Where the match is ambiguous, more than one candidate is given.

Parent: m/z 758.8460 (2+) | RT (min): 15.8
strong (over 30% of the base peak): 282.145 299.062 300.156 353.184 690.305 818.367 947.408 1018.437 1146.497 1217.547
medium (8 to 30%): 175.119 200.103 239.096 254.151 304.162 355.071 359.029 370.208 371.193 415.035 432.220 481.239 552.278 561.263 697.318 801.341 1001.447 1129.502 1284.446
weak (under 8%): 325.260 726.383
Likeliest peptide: (ac)-EKAQAEQEEQER [secure, 99%]
Formula: C60H97N19O27
Monoisotopic mass: 1515.6801 Da
Precursor error: -1.8 ppm
Intensity explained: 79%
Cleavages seen: 10 of 11
Species: Homo sapiens
Precursor neutral mass: 1515.677 Da
Fragment matches: y1 (175.119) | int(AQ) (200.103) | b2-H2O (282.145) | b2 (300.156) | y2 (304.162) | b3-H2O (353.184) | b3 (371.193) | y3 (432.220) | b4-H2O (481.239) | b5-H2O (552.278) | y4 (561.263) | y5 (690.305) | y6-NH3 (801.341) | y6 (818.367) | y7 (947.408) | y8 (1018.437) | y9 (1146.497) | y10 (1217.547)

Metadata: Sample species: Homo sapiens. Sample conditions: run type: fraction series; strain: Jurkat; material: cell lysate; extract: ubiquitinated peptides (COFRADIC enrichment); method: Q Exactive. Cleavage enzyme: trypsin. The data were collected using HCD fragmentation.